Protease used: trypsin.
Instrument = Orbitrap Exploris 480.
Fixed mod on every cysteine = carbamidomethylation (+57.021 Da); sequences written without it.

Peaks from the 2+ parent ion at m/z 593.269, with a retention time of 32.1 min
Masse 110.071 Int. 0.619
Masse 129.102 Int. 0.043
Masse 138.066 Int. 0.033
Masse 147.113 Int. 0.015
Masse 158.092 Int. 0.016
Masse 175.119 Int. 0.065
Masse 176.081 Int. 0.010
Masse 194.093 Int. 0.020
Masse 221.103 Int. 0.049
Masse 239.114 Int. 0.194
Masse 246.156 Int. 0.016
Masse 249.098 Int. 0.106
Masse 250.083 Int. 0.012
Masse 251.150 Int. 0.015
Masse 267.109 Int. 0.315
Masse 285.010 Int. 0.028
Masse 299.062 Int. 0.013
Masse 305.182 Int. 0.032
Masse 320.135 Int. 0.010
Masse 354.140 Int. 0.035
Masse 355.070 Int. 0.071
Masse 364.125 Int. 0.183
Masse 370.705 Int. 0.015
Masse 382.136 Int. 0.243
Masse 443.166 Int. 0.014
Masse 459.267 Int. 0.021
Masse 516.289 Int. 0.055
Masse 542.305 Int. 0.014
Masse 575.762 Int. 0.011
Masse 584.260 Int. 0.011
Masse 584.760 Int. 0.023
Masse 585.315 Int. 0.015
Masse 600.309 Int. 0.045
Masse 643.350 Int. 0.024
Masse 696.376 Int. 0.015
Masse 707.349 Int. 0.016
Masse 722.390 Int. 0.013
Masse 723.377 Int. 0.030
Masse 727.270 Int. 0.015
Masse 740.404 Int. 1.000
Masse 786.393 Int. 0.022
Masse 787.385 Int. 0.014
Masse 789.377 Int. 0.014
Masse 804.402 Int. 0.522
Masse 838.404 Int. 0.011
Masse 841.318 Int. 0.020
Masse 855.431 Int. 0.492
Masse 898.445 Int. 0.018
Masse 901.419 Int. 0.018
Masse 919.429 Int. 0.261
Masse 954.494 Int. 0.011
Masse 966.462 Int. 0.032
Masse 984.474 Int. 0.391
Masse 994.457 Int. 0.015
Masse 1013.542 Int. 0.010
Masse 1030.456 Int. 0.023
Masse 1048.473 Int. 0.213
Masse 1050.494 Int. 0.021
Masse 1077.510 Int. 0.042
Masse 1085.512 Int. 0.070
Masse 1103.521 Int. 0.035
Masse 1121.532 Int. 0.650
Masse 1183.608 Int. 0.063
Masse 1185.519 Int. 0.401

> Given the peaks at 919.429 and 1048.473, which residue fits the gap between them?
That is a gap of 129.044, so it matches glutamate (E) (residue mass 129.043).

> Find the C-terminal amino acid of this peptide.
Arginine (R)

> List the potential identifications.
HEDPTM[+15.9949]NVAR
Posterior probability: 0.99
Lower-ranked matches: -

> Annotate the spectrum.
{"immonium H": 110.071, "y1-NH3": 158.092, "y1": 175.119, "a2": 239.114, "y2": 246.156, "b2-H2O": 249.098, "b2": 267.109, "a3": 354.140, "b3-H2O": 364.125, "b3": 382.136, "y4": 459.267, "y5-CH4SO": 542.305, "precursor-H2O 2+": 584.260, "precursor-NH3 2+": 584.760, "y6-CH4SO": 643.350, "y6": 707.349, "b6": 727.270, "y7-CH4SO": 740.404, "y7-H2O": 786.393, "y7": 804.402, "b7": 841.318, "y8-CH4SO": 855.431, "y8-H2O": 901.419, "y8": 919.429, "y9-CH4SO": 984.474, "y9-H2O": 1030.456, "y9": 1048.473}

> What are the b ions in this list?
b2, b3, b6 and b7.

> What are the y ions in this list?
y1, y2, y4, y6, y7, y8 and y9.